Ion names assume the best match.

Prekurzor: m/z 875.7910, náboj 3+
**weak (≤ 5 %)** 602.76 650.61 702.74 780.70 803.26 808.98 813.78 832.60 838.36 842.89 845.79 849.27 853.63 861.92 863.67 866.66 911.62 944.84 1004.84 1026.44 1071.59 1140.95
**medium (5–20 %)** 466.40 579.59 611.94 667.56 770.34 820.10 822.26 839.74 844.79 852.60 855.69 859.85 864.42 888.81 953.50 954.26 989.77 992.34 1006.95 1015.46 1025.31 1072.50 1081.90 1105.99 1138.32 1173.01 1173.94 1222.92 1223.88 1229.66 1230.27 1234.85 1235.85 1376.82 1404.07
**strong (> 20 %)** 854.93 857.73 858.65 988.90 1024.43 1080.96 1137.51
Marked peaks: 466.40: b5, 579.59: b6, 602.76: b12^2+, 650.61: b7, 702.74: b14^2+, 780.70: y13^2+, 838.36: y14^2+, 852.60: y23^3+, 857.73: b17^2+, 888.81: y15^2+, 911.62: y7, 988.90: y17^2+, 1024.43: y18^2+, 1080.96: y19^2+, 1137.51: y20^2+, 1173.01: y21^2+, 1222.92: y10, 1223.88: y10 isotope, 1404.07: b14
Matches: {"APLAILAAETDHVTPVDM(+15.99)VNEFKK": "99%"}
Modifications: oxidation on M18
Formula: C117H189N29O37S
Precursor error: -0.3 ppm
Intensity explained: 50%
Bond coverage: 12 of 23
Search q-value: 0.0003
Observed mass: 2624.351 Da

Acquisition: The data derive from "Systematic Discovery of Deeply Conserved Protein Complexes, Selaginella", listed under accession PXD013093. Organism(s): Selaginella moellendorffii. Conditions of this sample: run type: fraction series; material: green tissue; extract: native protein extract, size exclusion chromatography; fraction: SEC fraction 30. enzyme=trypsin. Tandem mass spectra were obtained on Orbitrap Fusion Lumos. Fragment masses are of low resolution, good to about 0.5 m/z.